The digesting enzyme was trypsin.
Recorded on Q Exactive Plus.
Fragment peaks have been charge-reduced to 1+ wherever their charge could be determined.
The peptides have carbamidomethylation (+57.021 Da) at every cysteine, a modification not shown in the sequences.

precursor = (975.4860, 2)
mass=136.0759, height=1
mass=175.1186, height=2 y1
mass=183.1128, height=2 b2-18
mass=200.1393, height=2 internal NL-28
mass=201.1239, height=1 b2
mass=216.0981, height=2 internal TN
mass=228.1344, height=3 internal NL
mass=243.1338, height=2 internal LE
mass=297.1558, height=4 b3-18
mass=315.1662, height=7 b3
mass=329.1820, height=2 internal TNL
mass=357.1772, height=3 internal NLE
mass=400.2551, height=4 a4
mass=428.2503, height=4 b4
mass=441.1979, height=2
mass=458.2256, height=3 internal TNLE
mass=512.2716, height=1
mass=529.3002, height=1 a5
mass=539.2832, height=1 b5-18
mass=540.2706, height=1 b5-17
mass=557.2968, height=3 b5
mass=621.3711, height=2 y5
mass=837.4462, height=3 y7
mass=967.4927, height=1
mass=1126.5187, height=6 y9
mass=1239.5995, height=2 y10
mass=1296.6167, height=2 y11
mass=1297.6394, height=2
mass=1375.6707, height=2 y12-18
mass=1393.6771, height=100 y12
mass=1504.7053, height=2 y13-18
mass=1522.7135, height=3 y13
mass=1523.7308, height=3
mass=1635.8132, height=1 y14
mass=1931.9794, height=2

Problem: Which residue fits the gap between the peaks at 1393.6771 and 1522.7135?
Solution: The peaks are 129.0364 apart, matching glutamate (E) with residue mass 129.0426.

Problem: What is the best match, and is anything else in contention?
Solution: VTNLEPGLCESEFSLVR [almost certain, 99%]

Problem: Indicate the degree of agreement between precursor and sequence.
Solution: The error is +0.5 ppm relative to the theoretical m/z of 975.4855.

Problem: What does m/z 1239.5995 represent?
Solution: The identity of the m/z 1239.5995 peak is y10: the last 10 residues (LCESEFSLVR), charge 1+.